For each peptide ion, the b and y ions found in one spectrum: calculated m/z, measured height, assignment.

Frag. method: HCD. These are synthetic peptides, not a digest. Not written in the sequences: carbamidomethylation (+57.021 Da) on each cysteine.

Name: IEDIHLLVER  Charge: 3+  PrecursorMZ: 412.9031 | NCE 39
#1 175.119 = 56 y1
#2 243.134 = 4 b2
#3 304.162 = 9 y2
#4 358.161 = 4 b3
#5 383.732 = 30 y6++
#6 403.230 = 23 y3
#7 516.314 = 80 y4
#8 608.304 = 4 b5
#9 629.398 = 100 y5
#10 721.388 = 1 b6
#11 766.457 = 29 y6
#12 879.541 = 1 y7

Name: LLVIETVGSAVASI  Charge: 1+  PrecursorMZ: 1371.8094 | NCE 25
#1 219.134 = 4 y2
#2 227.175 = 16 b2
#3 326.244 = 63 b3
#4 439.328 = 37 b4
#5 568.370 = 43 b5
#6 604.330 = 10 y7
#7 669.418 = 100 b6
#8 703.398 = 18 y8
#9 768.487 = 86 b7
#10 804.446 = 14 y9
#11 825.508 = 75 b8
#12 912.540 = 45 b9
#13 933.489 = 8 y10
#14 983.577 = 69 b10
#15 1082.646 = 75 b11
#16 1153.683 = 22 b12
#17 1240.715 = 18 b13

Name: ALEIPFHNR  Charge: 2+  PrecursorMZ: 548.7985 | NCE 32
#1 175.119 = 4 y1
#2 185.128 = 37 b2
#3 289.162 = 2 y2
#4 314.171 = 38 b3
#5 335.675 = 19 y5++
#6 392.217 = 5 y6++
#7 426.221 = 4 y3
#8 427.255 = 1 b4
#9 456.738 = 1 y7++
#10 513.280 = 2 y8++
#11 573.289 = 4 y4
#12 670.342 = 100 y5
#13 783.426 = 11 y6
#14 912.469 = 15 y7

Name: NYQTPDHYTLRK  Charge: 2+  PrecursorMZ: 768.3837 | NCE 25
#1 278.114 = 15 b2
#2 406.172 = 26 b3
#3 507.220 = 27 b4
#4 515.277 = 7 y8++
#5 517.346 = 10 y4
#6 565.801 = 10 y9++
#7 629.831 = 26 y10++
#8 680.409 = 12 y5
#9 695.331 = 18 b11++
#10 711.362 = 17 y11++
#11 817.468 = 44 y6
#12 1019.422 = 7 b8
#13 1029.548 = 100 y8
#14 1130.595 = 39 y9
#15 1258.654 = 22 y10

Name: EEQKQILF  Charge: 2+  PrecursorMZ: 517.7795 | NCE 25
#1 166.086 = 100 y1
#2 259.092 = 9 b2
#3 279.170 = 53 y2
#4 378.698 = 18 b6++
#5 435.240 = 11 b7++
#6 643.305 = 20 b5
#7 648.408 = 9 y5
#8 756.389 = 88 b6
#9 776.466 = 12 y6
#10 869.473 = 38 b7